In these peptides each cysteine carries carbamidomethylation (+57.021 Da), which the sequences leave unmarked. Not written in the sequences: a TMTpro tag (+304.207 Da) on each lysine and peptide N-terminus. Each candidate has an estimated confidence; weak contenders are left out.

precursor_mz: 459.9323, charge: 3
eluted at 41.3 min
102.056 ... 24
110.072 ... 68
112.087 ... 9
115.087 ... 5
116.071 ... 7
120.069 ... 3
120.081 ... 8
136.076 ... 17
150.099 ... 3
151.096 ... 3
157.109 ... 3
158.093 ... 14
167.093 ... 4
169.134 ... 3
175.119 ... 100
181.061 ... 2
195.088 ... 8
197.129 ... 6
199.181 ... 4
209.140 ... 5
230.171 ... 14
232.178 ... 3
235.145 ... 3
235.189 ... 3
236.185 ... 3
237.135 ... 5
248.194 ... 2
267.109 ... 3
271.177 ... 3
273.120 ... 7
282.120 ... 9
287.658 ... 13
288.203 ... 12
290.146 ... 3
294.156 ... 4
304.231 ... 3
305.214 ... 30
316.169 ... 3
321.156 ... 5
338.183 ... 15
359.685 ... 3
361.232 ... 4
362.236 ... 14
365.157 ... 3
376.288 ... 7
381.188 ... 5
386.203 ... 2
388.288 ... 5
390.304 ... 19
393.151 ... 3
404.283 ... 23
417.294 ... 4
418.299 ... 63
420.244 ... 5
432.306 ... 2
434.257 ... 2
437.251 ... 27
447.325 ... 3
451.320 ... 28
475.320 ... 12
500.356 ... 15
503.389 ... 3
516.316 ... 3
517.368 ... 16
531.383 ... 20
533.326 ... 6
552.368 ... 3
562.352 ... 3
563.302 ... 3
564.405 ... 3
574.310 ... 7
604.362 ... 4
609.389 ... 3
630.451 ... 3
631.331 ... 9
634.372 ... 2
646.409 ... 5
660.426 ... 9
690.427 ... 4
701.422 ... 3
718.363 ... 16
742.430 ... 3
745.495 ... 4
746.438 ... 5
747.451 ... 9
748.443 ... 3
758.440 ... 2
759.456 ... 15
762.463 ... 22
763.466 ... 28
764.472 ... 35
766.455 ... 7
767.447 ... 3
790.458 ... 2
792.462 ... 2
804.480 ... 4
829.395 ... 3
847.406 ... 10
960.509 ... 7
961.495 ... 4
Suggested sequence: LLESGHVYR [0.99]
Mods: only the fixed ones | Theoretical neutral mass: 1376.7737 Da | Precursor error: +1.0 ppm | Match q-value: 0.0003 | Measured neutral mass: 1376.775 Da
Fragment matches: {"E immonium": 102.056, "H immonium": 110.072, "R-NH3 immonium": 112.087, "Y immonium": 136.076, "y1-H2O": 157.109, "y1-NH3": 158.093, "GH-CO internal": 167.093, "y1": 175.119, "GH internal": 195.088, "HV-CO internal": 209.140, "HV internal": 237.135, "SGH internal": 282.120, "y4(2+)": 287.658, "GHV internal": 294.156, "tag ion": 305.214, "y5(2+)": 316.169, "y2-NH3": 321.156, "y2": 338.183, "y6(2+)": 359.685, "SGHV internal": 381.188, "a1": 390.304, "b1": 418.299, "y3": 437.251, "a2": 503.389, "b2": 531.383, "y4": 574.310, "y5": 631.331, "b3": 660.426, "y6": 718.363, "b4": 747.451, "b5": 804.480, "y7-H2O": 829.395, "y7": 847.406}

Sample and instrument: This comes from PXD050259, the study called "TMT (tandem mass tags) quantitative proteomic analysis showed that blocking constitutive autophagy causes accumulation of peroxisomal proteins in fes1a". The sample originates from Arabidopsis thaliana. Sample details: material: seedlings; medium: MS solid medium. Proteolysis: trypsin. Measured on Q Exactive HF (HCD).